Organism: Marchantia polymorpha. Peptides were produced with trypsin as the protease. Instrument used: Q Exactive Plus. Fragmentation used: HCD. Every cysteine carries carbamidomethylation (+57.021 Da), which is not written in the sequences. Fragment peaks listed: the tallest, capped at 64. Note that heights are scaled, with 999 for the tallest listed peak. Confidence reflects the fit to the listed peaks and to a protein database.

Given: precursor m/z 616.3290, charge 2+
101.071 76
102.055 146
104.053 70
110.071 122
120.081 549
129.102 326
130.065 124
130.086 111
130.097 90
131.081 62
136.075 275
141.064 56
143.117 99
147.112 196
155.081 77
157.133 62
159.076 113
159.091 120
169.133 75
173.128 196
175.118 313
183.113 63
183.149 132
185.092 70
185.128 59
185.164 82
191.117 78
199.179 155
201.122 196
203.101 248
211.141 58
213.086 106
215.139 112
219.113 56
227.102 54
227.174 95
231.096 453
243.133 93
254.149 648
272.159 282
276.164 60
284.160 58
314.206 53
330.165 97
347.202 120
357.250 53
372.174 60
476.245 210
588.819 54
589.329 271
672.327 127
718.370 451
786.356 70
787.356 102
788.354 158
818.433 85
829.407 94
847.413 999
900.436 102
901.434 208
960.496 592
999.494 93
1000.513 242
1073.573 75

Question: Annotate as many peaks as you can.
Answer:
175.118  y1 +R
276.164  y2 +T
347.202  y3 +A
476.245  y4 +E
589.329  y5 +L
718.370  y6 +E
847.413  y7 +E
960.496  y8 +L
1073.573  y9 +L
159.076  b2 +AS
272.159  b3 +L
829.407  y7-H2O
141.064  b2-H2O
254.149  b3-H2O
131.081  a2
173.128  internal SL-CO
183.113  internal SL-H2O
199.179  internal LL-CO
201.122  internal SL
215.139  internal LE-CO
227.174  internal LL
243.133  internal LE
314.206  internal SLL
372.174  internal LEE
102.055  E immonium

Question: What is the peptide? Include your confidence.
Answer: ASLLEELEATR
Estimated confidence: 99%